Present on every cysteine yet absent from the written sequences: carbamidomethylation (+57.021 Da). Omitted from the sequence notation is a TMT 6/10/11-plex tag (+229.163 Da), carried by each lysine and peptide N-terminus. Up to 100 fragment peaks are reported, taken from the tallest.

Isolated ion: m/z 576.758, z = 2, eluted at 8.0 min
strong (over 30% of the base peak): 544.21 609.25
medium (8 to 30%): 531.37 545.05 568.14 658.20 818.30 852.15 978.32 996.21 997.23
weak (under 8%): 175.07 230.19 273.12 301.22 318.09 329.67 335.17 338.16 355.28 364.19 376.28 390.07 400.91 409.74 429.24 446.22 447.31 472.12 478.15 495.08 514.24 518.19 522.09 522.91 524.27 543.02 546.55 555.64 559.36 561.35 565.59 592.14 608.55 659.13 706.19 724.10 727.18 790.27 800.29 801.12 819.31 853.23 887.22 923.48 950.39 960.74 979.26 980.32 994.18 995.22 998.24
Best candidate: AQDNCCR
Probability correct: 99%
Modified residues: only the fixed ones
Chemical formula: C40[13C]4H74N15[15N]O16S2
Theoretical neutral mass: 1151.5015 Da
Matched intensity: 62%
Observed mass: 1151.501 Da
Ions assigned: 609.25 = y_4 | 544.21 = b_3 | 545.05 = b_3 isotope | 818.30 = b_5 | 852.15 = y_6 | 978.32 = b_6 | 658.20 = b_4 | 301.22 = b_1 | 429.24 = b_2 | 318.09 = y_2-NH3 | 592.14 = y_4-NH3 | 724.10 = y_5 | 273.12 = a_1 | 495.08 = y_3 | 175.07 = y_1 | 659.13 = b_4 isotope | 979.26 = b_6 isotope | 853.23 = y_6 isotope | 819.31 = b_5 isotope

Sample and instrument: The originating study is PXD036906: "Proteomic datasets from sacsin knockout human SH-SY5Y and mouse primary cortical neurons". Organism: Mus musculus. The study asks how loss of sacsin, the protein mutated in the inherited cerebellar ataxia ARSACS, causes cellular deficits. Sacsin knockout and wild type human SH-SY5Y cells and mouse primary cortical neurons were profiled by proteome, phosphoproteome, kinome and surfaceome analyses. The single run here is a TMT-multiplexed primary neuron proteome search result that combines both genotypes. Peptides were produced with trypsin as the protease. The technique used to fragment the peptides was CID. Fragments were measured at unit resolution, so match them within 0.5 m/z.